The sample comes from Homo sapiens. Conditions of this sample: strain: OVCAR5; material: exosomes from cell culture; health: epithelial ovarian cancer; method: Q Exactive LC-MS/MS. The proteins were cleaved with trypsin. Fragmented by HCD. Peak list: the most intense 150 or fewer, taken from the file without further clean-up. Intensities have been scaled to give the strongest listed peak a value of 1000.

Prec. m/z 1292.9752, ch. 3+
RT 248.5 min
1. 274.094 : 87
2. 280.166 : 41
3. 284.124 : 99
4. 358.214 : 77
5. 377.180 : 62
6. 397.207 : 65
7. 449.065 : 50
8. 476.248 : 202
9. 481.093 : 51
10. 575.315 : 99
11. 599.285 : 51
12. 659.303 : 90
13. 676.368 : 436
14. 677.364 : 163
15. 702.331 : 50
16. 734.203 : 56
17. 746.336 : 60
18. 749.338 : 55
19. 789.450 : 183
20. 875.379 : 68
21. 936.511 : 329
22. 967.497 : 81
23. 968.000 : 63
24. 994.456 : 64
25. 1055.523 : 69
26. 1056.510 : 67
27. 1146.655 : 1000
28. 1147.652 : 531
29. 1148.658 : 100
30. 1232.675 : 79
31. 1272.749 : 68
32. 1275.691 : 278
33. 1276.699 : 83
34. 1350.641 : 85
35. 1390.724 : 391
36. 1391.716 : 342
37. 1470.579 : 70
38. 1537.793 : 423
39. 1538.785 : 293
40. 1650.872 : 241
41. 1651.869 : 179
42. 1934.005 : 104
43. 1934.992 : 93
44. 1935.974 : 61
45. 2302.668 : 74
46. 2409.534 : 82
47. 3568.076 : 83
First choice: GNSPLFNETLFFNLFDSPGELFDEPIFITVVDSR 90%
Modified residues: none; Precursor mass error: +2.7 ppm; Explained intensity: 83%; Backbone bonds with an ion: 12 of 33; Protein's organism: Homo sapiens
Fragment assignments: 377.180 (y(3)) | 476.248 (y(4)) | 575.315 (y(5)) | 676.368 (y(6)) | 789.450 (y(7)) | 936.511 (y(8)) | 1146.655 (y(10)) | 1275.691 (y(11)) | 1390.724 (y(12)) | 1537.793 (y(13)) | 1650.872 (y(14)) | 1934.005 (y(17)) | 967.497 (y(17)^2) | 599.285 (b(6)-NH3) | 1055.523 (b(10)-H2O) | 1056.510 (b(10)-NH3) | 1350.641 (b(12)-NH3) | 284.124 (internal PGE) | 358.214 (internal PLF) | 397.207 (internal PGEL) | 659.303 (internal PGELFD) | 968.000 (y(17)^2+i) | 1147.652 (y(10)+i) | 1148.658 (y(10)+2i) | 1276.699 (y(11)+i) | 1391.716 (y(12)+i) | 1538.785 (y(13)+i) | 1651.869 (y(14)+i) | 1934.992 (y(17)+i)